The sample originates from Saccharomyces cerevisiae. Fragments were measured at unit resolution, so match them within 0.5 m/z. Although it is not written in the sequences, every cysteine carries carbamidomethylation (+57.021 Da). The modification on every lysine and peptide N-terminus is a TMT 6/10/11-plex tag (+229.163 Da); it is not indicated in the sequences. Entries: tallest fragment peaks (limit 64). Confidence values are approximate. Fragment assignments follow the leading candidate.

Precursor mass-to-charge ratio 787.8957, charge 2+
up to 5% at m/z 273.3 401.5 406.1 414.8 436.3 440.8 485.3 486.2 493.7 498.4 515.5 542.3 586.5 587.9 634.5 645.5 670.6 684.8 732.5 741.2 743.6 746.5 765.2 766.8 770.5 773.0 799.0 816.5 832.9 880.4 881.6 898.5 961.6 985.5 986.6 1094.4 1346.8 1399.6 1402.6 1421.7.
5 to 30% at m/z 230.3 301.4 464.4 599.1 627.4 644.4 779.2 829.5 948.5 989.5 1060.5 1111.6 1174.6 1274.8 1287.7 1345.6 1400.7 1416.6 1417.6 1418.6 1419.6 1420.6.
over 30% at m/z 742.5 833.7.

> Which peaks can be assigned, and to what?
ion	m/z
y3	401.5
y4	515.5
y5	586.5
y6	746.5
y7	833.7
y8	948.5
y9	1111.6
y10	1274.8
b1	301.4
b2	464.4
b3	627.4
b4	742.5
b5	829.5
b6	989.5
b7	1060.5
b8	1174.6
b9	1287.7
b10	1400.7
y4-NH3	498.4
a1	273.3
a2	436.3
p-H2O²⁺	779.2
b4 iso1	743.6

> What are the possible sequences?
AYYDSCANILR (0.99)

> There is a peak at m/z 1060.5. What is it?
The ion b7 gives the peak at m/z 1060.5; it corresponds to the first 7 residues (AYYDSCA), charge 1+.